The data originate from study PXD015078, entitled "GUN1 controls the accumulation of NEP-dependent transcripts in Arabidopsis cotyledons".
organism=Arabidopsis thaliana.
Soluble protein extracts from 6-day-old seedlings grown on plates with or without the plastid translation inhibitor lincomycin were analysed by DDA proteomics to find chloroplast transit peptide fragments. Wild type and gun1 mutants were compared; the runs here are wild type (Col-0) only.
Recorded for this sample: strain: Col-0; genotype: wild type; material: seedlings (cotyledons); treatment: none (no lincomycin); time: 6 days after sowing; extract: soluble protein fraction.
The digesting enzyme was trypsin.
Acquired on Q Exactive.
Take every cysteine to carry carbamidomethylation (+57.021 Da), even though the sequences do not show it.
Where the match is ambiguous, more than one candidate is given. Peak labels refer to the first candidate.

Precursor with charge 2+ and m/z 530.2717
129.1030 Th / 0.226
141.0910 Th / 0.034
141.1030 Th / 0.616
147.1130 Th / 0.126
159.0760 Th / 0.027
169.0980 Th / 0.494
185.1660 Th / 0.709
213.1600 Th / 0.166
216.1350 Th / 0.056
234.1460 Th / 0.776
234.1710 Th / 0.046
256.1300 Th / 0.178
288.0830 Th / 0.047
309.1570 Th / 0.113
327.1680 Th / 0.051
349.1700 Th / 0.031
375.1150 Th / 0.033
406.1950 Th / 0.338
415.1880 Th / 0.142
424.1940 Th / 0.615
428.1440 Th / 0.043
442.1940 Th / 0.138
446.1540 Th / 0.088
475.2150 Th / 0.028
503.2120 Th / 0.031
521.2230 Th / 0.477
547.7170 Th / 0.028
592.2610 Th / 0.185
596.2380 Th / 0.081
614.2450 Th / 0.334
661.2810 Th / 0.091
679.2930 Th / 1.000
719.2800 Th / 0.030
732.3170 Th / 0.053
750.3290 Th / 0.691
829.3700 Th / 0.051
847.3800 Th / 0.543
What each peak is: y(1)-H2O (129.1030), int PA-CO (141.1030), y(1) (147.1130), int AS (159.0760), int PA (169.0980), a(2) (185.1660), b(2) (213.1600), y(2)-H2O (216.1350), y(2) (234.1460), int PAS (256.1300), int N(deam)GD (288.0830), int PASA (327.1680), y(3) (349.1700), int N(deam)GDS (375.1150), y(4) (406.1950), y(9)-H2O 2+ (415.1880), y(9) 2+ (424.1940), int PASAN(deam) (442.1940), y(5)-H2O (503.2120), y(5) (521.2230), y(6) (592.2610), y(7)-H2O (661.2810), y(7) (679.2930), y(8)-H2O (732.3170), y(8) (750.3290), y(9)-H2O (829.3700), y(9) (847.3800)
ID: LVPASAN(deam)GDSK [99%]
Mods: deamidation on N7 | Molecular formula: C44H74N12O18 | Calculated mass: 1058.5244 Da | Mass error: +4.2 ppm | Explained intensity: 91% | Bond coverage: 9 of 10